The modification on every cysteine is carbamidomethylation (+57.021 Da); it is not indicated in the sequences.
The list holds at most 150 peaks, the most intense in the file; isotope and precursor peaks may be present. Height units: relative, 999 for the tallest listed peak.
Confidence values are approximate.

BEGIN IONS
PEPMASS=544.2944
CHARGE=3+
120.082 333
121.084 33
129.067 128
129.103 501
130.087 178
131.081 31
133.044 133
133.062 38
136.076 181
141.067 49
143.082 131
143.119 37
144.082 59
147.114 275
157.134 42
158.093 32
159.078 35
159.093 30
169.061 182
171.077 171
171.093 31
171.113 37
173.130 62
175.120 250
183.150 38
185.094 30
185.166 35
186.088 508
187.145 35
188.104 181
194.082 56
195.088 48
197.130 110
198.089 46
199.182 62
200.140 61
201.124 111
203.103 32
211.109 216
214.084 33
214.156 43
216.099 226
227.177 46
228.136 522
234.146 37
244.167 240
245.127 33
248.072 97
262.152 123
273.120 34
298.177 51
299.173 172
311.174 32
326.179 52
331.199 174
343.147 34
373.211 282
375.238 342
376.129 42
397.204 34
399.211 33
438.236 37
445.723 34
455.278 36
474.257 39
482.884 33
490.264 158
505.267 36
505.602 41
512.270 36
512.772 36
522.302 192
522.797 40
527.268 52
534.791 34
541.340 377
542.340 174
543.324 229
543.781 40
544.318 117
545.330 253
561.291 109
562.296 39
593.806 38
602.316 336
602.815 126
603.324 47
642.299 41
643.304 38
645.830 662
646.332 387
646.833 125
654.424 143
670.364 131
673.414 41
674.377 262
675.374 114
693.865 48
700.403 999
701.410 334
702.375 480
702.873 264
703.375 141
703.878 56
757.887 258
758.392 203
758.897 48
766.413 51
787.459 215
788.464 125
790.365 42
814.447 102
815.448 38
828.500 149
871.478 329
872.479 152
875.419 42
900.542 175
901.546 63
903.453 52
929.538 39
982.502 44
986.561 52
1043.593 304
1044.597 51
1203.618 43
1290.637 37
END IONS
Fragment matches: 131.081: int. GT-CO | 133.044: imm C(cam) | 141.067: int. GT-H2O | 158.093: y1-NH3 | 159.078: int. GT | 173.130: int. IS-CO | 175.120: y1 | 198.089: int. GGT-H2O | 200.140: a2 | 201.124: int. IS | 211.109: b2-NH3 | 216.099: int. GGT | 228.136: b2 | 245.127: y2-NH3 | 248.072: int. SC | 262.152: y2 | 375.238: y3 | 376.129: int. CGGT | 490.264: y4 | 522.302: y10²⁺ | 593.806: y11-NH3²⁺ | 602.316: y11²⁺ | 602.815: y11²⁺ iso1 | 645.830: y12²⁺ | 646.332: y12²⁺ iso1 | 646.833: y12²⁺ iso2 | 693.865: y13-NH3²⁺ | 700.403: y6 | 701.410: y6 iso1 | 702.375: y13²⁺ | 702.873: y13²⁺ iso1 | 703.375: y13²⁺ iso2 | 703.878: y13²⁺ iso3 | 757.887: y14-NH3²⁺ | 758.392: y14-NH3²⁺ iso1 | 758.897: y14-NH3²⁺ iso2 | 766.413: y14²⁺ | 828.500: y7 | 929.538: y8 | 986.561: y9 | 1043.593: y10 | 1044.597: y10 iso1 | 1203.618: y11
Proposed sequence: VQISCGGTKPIDLSR
Posterior probability: 99%
Modified residues: only the fixed ones
Elemental formula: C68H119N21O23S
Theoretical neutral mass: 1629.8508 Da
Intensity explained: 47%
Bond coverage: 13 of 14
Residues whose order the peaks leave open: P10-I11

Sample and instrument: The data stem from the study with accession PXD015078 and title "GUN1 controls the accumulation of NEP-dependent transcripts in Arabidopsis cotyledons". This one is from Arabidopsis thaliana. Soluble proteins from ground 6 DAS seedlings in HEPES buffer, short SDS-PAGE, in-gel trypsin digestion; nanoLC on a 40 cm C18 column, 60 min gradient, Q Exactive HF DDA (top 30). Sample details: strain: Col-0; genotype: wild type; material: seedlings (cotyledons); treatment: lincomycin; time: 6 days after sowing; extract: soluble protein fraction. Proteins were proteolysed with trypsin.